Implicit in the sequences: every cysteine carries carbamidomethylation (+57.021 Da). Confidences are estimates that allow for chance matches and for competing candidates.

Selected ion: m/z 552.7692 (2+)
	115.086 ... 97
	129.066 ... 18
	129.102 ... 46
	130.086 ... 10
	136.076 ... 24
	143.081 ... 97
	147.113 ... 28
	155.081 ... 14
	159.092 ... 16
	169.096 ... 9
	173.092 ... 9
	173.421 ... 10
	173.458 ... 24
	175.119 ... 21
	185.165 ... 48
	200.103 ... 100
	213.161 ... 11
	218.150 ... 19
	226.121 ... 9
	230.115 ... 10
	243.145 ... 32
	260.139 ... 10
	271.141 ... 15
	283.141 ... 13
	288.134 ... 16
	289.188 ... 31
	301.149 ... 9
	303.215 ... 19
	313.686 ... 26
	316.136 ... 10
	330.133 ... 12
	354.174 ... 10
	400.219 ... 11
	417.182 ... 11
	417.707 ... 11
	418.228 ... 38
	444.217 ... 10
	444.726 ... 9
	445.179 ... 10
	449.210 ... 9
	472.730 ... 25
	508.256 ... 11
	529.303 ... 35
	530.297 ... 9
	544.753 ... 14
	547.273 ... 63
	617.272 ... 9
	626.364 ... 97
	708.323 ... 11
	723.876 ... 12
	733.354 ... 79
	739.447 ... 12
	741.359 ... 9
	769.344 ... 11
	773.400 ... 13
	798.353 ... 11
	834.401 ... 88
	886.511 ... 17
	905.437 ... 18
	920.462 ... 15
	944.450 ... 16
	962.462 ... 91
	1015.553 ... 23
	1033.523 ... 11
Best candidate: AAGATWEEAAK (almost certain, 99%)
Chemical formula: C48H73N13O17 | Mass error: -0.8 ppm | Intensity explained: 64% | Bond coverage: 9 of 10 | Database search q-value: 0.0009 | Protein match: Bifunctional protein RfaE, domain I (rfaE, D5RFR1) | Location: 277-287 | Taxon: Fusobacterium nucleatum
Marked peaks:
200.103: b3
143.081: b2
115.086: a2
962.462: y9
834.401: y7
733.354: y6
547.273: y5
129.102: y1-H2O
418.228: y4
243.145: a4
289.188: y3
147.113: y1
472.730: y9-H2O++
218.150: y2
905.437: y8
129.066: AG internal
159.092: imm W
288.134: TW internal
944.450: y9-H2O
271.141: b4
155.081: AT-H2O internal
330.133: EEA internal
400.219: y4-H2O
417.707: y7++
444.217: y8-H2O++
130.086: y1-NH3
260.139: TW-CO internal
230.115: GAT internal
354.174: b5-H2O
301.149: AGAT internal
173.092: AT internal
Likely interfering peptide: LVSSEKEFLPPEKR [z=3] - y1 175.119, b2 213.161, y2 303.215, y5 626.364, y6 739.447, b7 773.400, y7 886.511, y8 1015.553

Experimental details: The analysed material came from Fusobacterium nucleatum subsp. nucleatum ATCC 23726. Sample details: strain: ATCC 23726. Proteolysis: trypsin. Measured on Orbitrap Fusion (HCD).